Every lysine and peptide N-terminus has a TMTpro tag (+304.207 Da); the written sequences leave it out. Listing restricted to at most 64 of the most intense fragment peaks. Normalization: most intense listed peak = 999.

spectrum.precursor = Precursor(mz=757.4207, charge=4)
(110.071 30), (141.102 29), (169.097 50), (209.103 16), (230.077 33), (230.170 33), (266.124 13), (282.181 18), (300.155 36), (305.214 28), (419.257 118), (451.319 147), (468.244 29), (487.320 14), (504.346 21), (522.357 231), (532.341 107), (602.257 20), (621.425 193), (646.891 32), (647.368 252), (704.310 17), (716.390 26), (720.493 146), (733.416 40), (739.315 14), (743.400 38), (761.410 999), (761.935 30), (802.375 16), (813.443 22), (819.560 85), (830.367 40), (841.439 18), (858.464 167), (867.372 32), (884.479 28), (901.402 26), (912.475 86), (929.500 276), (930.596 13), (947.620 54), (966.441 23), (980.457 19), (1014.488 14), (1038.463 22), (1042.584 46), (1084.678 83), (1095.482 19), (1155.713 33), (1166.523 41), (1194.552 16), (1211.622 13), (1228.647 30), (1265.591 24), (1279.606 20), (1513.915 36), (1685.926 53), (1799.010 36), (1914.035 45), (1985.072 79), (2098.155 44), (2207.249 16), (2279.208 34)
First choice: NIDNPAIADIYTEHAHQVVVAK (99%)
Formula: C123[13C]14H218N32[15N]4O40
Error: +1.8 ppm
Cleavages seen: 20 of 21
Precursor neutral mass: 3025.654 Da
Order not fixed by the main ion series: T12-E13
Fragment matches:
m/z 451.32: y_1
m/z 522.36: y_2
m/z 621.43: y_3
m/z 720.49: y_4
m/z 819.56: y_5
m/z 947.62: y_6
m/z 1084.68: y_7
m/z 1155.71: y_8
m/z 646.89: y_9++
m/z 761.94: y_11++
m/z 1685.93: y_12
m/z 1799.01: y_13
m/z 1914.04: y_14
m/z 1985.07: y_15
m/z 2098.16: y_16
m/z 419.26: b_1
m/z 532.34: b_2
m/z 647.37: b_3
m/z 761.41: b_4
m/z 858.46: b_5
m/z 929.50: b_6
m/z 1042.58: b_7
m/z 1228.65: b_9
m/z 930.60: y_6-NH3
m/z 743.40: b_4-H2O
m/z 841.44: b_5-NH3
m/z 912.48: b_6-NH3
m/z 1211.62: b_9-NH3
m/z 504.35: a_2
m/z 733.42: a_4
m/z 141.10: internal-PA-CO
m/z 169.10: internal-PA
m/z 209.10: internal-HA
m/z 230.08: internal-DN
m/z 266.12: internal-HQ
m/z 282.18: internal-PAI
m/z 300.16: internal-IAD
m/z 468.24: internal-PAIAD
m/z 110.07: Imm-H
m/z 305.21: cleaved tag

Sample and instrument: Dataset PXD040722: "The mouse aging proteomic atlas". Species: Mus musculus. The sample: strain: C57BL/6J; genotype: wild type; mixed in run: ages 6, 15, 24 and 30 months. Enzyme used for proteolysis: trypsin. The mass spectrometer used for acquisition was Orbitrap Fusion Lumos.